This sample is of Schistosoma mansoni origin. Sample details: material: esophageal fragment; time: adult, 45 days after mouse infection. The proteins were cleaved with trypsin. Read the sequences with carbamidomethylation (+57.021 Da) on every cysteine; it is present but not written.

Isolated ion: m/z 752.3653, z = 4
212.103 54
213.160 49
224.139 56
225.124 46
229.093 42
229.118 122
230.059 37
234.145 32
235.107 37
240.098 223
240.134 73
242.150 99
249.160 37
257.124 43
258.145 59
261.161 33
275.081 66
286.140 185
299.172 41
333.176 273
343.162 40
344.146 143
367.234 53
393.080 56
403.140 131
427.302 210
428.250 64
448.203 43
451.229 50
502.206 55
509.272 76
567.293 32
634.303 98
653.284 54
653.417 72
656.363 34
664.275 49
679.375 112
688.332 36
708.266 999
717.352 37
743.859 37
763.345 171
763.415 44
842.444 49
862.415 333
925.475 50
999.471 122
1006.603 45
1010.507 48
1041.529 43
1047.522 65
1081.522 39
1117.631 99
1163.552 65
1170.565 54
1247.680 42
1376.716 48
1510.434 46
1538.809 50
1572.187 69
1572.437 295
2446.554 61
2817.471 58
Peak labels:
333.176,y3
448.203,y4
634.303,y6
763.345,y7
862.415,y8
999.471,y9
242.150,b2
299.172,b3
258.145,y2-H2O
224.139,b2-H2O
225.124,b2-NH3
509.272,b5-H2O
679.375,b7-H2O
842.444,b8-H2O
1041.529,b11-H2O
286.140,int. GLD
343.162,int. GLDG
428.250,int. AEKV
Best hit: QLGLDGLYAGAEKVDGQEYHVESVDGEK, 90%
Mods: none; Molecular formula: C130H200N34O48; Calculated mass: 3005.4254 Da; Neutral mass: 3005.432 Da